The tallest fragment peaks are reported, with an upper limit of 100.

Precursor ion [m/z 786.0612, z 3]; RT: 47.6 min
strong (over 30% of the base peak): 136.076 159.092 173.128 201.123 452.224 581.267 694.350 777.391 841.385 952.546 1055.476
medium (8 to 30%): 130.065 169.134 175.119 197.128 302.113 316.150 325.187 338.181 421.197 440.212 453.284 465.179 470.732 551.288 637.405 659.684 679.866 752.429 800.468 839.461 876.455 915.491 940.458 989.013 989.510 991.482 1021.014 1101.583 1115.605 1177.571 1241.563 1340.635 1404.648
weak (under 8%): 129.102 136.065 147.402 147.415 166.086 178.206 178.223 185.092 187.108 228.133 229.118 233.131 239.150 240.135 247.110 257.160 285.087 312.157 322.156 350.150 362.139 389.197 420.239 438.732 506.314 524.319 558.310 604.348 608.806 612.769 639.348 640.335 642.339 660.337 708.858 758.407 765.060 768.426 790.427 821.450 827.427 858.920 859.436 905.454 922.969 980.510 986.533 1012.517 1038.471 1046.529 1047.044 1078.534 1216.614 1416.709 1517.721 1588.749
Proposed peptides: {"SLDPVQKALYWDVM[+15.9949]LENYR": "confident"}
Mods: oxidation on M14
Precursor mass error: +2.1 ppm
Explained intensity: 83%
Stretches of unproven order: S1-L2, P4-V5
Explained peaks: a(2) (173.13), y(5) (694.35), y(6) (841.39), y(4) (581.27), y(6)-CH4SO (777.39), immonium W (159.09), y(8) (1055.48), b(2) (201.12), immonium Y (136.08), b(9) (952.55), y(3) (452.22), b(3) (316.15), y(7) (940.46), y(8)-CH4SO (991.48), y(7)-CH4SO (876.46), y(16)(2+) (1021.01), b(8) (839.46), b(10) (1115.61), y(9) (1241.56), int(PVQ) (325.19), int(PVQKAL) (637.41), y(1) (175.12), y(9)-CH4SO (1177.57), y(16)-CH4SO(2+)+i (989.51), int(WD) (302.11), y(10) (1404.65), int(PV-CO) (169.13), int(PVQK) (453.28), int(DPVQ) (440.21), y(7)(2+) (470.73), int(PV) (197.13), y(2) (338.18), int(YWD) (465.18), y(6)(2+) (421.20), y(16)-CH4SO(2+) (989.01), y(10)-CH4SO (1340.64), y(17)(2+) (1078.53), int(VM[+15.9949]) (247.11), int(PVQKA) (524.32), b(6) (640.34), int(YW-CO) (322.16), y(6)-CH4SO(2+) (389.20), b(13)(2+) (758.41), int(YW) (350.15), int(DPV) (312.16), int(DVM[+15.9949]) (362.14), int(QK) (257.16), b(12) (1416.71), b(7) (768.43), int(LD) (229.12), y(12) (1588.75), y(8)-NH3 (1038.47), y(7)-CH4SO(2+) (438.73), y(13)(2+) (858.92), int(VQ) (228.13), y(14)(2+) (922.97), b(12)(2+) (708.86), b(8)-H2O (821.45), b(8)(2+) (420.24), y(16)-NH3(2+) (1012.52), y(9)-NH3(2+) (612.77), y(11) (1517.72), b(10)(2+) (558.31), y(17)-CH4SO(2+)+i (1047.04), y(17)-CH4SO(2+) (1046.53), b(11)-H2O(2+) (642.34)

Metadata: Sample details: run type: standard; material: synthetic tryptic peptide pool. These are HCD spectra acquired on Orbitrap Fusion ETD. The peptides are synthetic standards.